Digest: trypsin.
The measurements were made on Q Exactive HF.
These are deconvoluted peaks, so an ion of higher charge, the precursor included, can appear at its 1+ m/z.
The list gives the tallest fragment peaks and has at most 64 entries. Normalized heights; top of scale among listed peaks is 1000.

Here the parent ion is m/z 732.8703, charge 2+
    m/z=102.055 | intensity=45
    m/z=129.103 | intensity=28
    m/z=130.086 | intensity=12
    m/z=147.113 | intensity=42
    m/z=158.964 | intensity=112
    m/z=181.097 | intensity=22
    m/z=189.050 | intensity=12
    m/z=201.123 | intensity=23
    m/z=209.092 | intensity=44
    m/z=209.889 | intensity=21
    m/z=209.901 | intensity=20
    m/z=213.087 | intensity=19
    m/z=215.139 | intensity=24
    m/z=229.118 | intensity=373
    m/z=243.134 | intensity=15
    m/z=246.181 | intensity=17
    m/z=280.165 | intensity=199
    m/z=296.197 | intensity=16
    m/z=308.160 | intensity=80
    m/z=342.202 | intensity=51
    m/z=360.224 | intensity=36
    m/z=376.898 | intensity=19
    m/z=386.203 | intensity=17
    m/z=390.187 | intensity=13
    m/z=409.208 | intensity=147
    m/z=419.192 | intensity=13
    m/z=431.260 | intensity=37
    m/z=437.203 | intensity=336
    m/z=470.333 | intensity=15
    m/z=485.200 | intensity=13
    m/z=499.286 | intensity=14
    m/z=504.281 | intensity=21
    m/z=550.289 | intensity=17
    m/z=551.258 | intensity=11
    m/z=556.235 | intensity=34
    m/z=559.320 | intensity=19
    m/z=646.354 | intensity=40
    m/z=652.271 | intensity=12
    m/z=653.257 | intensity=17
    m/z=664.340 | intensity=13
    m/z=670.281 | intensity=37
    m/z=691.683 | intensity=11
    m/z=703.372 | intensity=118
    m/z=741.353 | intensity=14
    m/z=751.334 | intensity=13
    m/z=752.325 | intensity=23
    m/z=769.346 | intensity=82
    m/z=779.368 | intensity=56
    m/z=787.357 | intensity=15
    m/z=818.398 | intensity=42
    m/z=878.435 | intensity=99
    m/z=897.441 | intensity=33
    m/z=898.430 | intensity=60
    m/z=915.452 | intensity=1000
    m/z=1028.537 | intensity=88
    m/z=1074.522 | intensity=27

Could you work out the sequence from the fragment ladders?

The precursor at m/z 732.8703, charge 2+, has a neutral mass of 1463.726 Da.

y series, C-terminal residue first, counted from water plus a proton (19.018):
y1 147.113: +128.095 = K
y2 246.181: +99.068 = V
y3 360.224: +114.043 = N
y4 431.260: +71.036 = A
y5 559.320: +128.060 = Q
y6 646.354: +87.034 = S
y7 703.372: +57.018 = G
y8 818.398: +115.026 = D
y9 915.452: +97.054 = P
y10 1028.537: +113.085 = L/I
Subtract the last y ion from the whole peptide (MH+): 436.20 = a gap, left open

The b-ion series, read from the N-terminus, with a start of 1.007 (one proton):
b2 209.092: +208.085 = a gap, perhaps A + H
b3 308.160: +99.068 = V
b4 437.203: +129.043 = E
b5 550.289: +113.086 = L/I

What the steps support is {208.085}VELPDGSQANVK; they leave the rest open. L stands for leucine or isoleucine, which have the same mass.

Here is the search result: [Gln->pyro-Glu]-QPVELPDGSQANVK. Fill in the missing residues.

The gap of 208.085 is [Gln->pyro-Glu]-QP, calculated 208.085.
Calculated mass 1463.726 Da; observed 1463.726 Da.

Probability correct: 99%
Peaks accounted for:
915.452  y9
229.118  internal VE
437.203  b4
280.165  a3
409.208  a4
703.372  y7
1028.537  y10
308.160  b3
898.430  y9-17
342.202  internal VEL
102.055  imm E
209.092  b2
818.398  y8
147.113  y1
646.354  y6
431.260  y4
360.224  y3
556.235  internal PDGSQA
897.441  y9-18
129.103  y1-18
215.139  internal EL-28
201.123  internal VE-28
181.097  a2
213.087  internal PD
559.320  y5
246.181  y2
550.289  b5
243.134  internal EL
485.200  internal PDGSQ
419.192  b4-18
130.086  y1-17